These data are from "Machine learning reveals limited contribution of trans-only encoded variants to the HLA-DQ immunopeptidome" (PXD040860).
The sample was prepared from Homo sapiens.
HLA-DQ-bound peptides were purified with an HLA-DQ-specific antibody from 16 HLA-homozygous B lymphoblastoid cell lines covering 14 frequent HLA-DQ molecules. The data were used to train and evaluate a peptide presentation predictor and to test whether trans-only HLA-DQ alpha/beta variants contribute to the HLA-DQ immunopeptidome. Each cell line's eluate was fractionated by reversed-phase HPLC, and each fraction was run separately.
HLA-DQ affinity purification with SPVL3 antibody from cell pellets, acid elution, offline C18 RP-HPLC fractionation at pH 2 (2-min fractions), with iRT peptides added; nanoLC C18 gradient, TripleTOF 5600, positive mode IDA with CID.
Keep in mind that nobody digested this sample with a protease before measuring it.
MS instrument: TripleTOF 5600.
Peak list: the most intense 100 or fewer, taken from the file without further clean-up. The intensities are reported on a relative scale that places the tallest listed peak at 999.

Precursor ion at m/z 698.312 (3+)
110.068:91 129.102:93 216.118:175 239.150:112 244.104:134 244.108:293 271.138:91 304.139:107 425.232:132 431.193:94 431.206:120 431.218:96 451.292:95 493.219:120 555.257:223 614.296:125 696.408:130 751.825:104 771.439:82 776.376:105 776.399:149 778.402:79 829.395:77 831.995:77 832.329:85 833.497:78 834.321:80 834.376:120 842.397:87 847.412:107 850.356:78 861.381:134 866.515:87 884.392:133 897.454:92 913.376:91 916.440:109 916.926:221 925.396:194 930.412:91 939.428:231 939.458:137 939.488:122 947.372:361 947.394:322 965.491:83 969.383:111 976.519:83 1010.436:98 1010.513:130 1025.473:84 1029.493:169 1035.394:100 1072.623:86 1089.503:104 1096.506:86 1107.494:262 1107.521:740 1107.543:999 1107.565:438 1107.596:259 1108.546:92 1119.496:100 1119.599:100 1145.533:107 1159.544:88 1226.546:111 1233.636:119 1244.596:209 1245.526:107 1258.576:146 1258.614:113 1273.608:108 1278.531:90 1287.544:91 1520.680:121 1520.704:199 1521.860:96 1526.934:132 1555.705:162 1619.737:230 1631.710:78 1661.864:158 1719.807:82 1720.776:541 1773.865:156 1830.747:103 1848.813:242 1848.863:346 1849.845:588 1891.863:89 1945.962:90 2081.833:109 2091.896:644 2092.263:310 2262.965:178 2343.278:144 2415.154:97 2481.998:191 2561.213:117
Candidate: GWETVEM[Oxidation]HPAYTEEELR (0.90)
Modifications: oxidation on M7; Molecular formula: C91H133N23O32S; Monoisotopic mass: 2091.9208 Da; Cleavages seen: 9 of 16; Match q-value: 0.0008; From protein: Nucleobindin-1 (NUCB1, Q02818); Location: 332-348
Peaks accounted for: {"1107.521": "y9+", "1849.845": "y15+", "1720.776": "y14+", "244.108": "b2+", "939.428": "y7+", "1619.737": "y13+", "555.257": "b5-H2O+", "916.926": "y15-NH3++", "1244.596": "y10+", "925.396": "y15++", "216.118": "a2+", "1010.513": "y8+", "614.296": "y10-NH3++", "1520.680": "y12+", "1226.546": "y10-H2O+", "916.440": "y15-H2O++", "776.376": "y6+", "1089.503": "y9-H2O+", "751.825": "y12-H2O++"}